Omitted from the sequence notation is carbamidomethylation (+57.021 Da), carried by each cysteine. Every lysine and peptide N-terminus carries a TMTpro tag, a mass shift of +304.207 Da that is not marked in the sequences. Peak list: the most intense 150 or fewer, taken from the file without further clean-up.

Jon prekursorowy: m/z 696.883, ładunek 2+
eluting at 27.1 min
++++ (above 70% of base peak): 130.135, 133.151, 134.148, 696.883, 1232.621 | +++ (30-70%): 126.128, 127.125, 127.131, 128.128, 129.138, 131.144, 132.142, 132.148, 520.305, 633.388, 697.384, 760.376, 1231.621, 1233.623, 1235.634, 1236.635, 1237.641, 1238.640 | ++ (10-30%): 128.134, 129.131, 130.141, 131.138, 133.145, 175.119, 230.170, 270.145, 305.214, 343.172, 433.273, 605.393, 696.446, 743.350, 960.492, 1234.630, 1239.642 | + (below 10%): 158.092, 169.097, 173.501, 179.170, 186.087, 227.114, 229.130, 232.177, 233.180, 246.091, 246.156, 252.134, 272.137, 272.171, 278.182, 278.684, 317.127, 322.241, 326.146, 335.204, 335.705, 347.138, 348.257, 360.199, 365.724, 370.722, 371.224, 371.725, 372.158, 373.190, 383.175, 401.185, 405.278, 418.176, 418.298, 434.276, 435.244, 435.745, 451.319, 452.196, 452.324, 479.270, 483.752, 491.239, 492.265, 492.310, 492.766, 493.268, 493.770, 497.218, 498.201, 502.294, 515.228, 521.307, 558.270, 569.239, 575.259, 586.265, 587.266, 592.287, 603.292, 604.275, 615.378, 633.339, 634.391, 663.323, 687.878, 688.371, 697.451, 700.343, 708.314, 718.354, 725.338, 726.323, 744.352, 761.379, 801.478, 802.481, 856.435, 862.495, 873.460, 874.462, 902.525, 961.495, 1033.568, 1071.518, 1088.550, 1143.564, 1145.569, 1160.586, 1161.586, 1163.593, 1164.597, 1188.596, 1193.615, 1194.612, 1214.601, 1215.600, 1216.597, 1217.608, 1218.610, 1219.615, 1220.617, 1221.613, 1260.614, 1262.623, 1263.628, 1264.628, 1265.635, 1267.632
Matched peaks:
y(1)+ 175.12
y(2)+ 246.16
y(3)+ 360.20
y(4)+ 491.24
y(5)+ 592.29
y(6)+ 663.32
y(7)+ 760.38
y(8)+ 873.46
y(9)+ 960.49
b(1)+ 433.27
b(2)+ 520.31
b(3)+ 633.39
b(5)+ 801.48
b(6)+ 902.53
b(7)+ 1033.57
y(1)-NH3+ 158.09
y(2)-NH3+ 229.13
y(3)-NH3+ 343.17
y(5)-NH3+ 575.26
y(7)-NH3+ 743.35
y(8)-NH3+ 856.44
b(2)-H2O+ 502.29
b(3)-H2O+ 615.38
a(1)+ 405.28
a(2)+ 492.31
a(3)+ 605.39
p-H2O++ 687.88
p-NH3++ 688.37
p++ 696.88
PAT-H2O internal 252.13
PAT internal 270.15
MNA internal 317.13
TMN internal 347.14
PATM internal 401.19
ATMN internal 418.18
PATMN internal 515.23
PATMNA internal 586.27
whole tag 305.21
reporter 126.13
reporter 127.13
reporter 127.13
reporter 128.13
reporter 128.13
reporter 129.13
reporter 129.14
reporter 130.14
reporter 130.14
reporter 131.14
reporter 131.14
reporter 132.14
reporter 132.15
reporter 133.15
reporter 133.15
reporter 134.15
b(1)+ isotope 434.28
b(2)+ isotope 521.31
PATMNA internal isotope 587.27
b(3)+ isotope 634.39
p++ isotope 697.38
y(7)-NH3+ isotope 744.35
y(7)+ isotope 761.38
b(5)+ isotope 802.48
y(8)+ isotope 874.46
y(9)+ isotope 961.50
Best hit: QSIPATMNAR 99%
Modified residues: only the fixed ones
Chemical formula: C52[13C]7H102N16[15N]2O18S
Theoretical neutral mass: 1391.7516 Da
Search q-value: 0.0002
Protein's organism: Rattus norvegicus
Precursor neutral mass: 1391.751 Da

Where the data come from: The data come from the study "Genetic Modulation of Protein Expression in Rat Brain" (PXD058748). The specimen is from Rattus norvegicus. Experimental condition: material: whole brain. The protein sample was treated with trypsin for digestion. The fragmentation method was HCD, and the measurements were made on Orbitrap Fusion.